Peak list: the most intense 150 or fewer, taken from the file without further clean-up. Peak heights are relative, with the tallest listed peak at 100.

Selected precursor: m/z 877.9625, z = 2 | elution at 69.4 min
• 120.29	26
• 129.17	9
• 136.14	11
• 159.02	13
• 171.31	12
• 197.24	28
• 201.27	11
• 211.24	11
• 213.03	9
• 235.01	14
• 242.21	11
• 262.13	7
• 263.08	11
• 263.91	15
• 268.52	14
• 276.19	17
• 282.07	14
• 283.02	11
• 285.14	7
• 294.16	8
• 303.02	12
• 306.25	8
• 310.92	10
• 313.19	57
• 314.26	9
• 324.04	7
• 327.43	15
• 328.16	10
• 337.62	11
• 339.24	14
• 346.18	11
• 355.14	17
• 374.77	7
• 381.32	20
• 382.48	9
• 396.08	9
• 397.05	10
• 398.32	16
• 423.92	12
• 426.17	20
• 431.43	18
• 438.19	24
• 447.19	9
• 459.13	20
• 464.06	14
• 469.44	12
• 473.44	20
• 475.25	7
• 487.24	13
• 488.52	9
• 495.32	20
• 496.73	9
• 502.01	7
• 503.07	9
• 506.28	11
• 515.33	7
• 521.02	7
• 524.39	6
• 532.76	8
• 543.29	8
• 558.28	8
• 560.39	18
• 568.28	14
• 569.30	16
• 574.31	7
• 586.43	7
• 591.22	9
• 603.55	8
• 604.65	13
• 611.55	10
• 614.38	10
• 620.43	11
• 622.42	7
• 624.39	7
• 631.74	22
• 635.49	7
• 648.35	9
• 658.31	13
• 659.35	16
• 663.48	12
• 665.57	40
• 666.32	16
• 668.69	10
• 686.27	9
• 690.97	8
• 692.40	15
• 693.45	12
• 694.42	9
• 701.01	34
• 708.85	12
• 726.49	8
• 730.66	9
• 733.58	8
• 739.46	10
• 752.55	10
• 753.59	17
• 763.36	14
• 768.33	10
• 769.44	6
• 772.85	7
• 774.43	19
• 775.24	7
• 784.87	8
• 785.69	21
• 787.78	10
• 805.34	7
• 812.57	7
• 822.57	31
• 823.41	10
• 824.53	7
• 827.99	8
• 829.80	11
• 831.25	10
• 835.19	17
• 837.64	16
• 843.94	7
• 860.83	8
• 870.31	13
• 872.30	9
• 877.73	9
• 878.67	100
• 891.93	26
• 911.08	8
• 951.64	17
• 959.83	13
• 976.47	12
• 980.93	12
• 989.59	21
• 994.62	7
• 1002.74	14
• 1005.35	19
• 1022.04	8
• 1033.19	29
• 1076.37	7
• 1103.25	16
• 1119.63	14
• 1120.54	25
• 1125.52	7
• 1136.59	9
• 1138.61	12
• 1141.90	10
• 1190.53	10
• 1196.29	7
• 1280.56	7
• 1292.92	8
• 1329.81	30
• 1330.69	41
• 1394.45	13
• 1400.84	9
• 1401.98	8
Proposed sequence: IGLAAPLSGPDAGFGQGAR (very strong, 99%)
Calculated mass: 1753.9111 Da; Cleavages seen: 8 of 18; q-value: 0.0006; Order not shown by the fragments: I1-G2, L3-A4, P6-L7, S8-D11, F14-G15, Q16-R19
Interpreted peaks: y4 = 431.43, y6 = 635.49, y7 = 692.40, y8 = 763.36, y12 = 1119.63, y12²⁺ = 560.39, y14 = 1329.81, y14²⁺ = 665.57, y15 = 1400.84, y15²⁺ = 701.01, b2 = 171.31, b5 = 426.17, b13 = 1120.54, a4 = 327.43, a5 = 398.32, y5 or y10²⁺ = 488.52, immonium F = 120.29, y15 iso1 = 1401.98

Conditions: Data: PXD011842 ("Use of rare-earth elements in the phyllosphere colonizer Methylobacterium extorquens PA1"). Sample species: Methylorubrum extorquens PA1. The sample: strain: PA1; material: bacterial cells; setting: in planta (Arabidopsis thaliana phyllosphere). The peptides result from digestion with trypsin. Spectra were recorded on Orbitrap Fusion using HCD fragmentation. Fragments were measured at unit resolution, so match them within 0.5 m/z.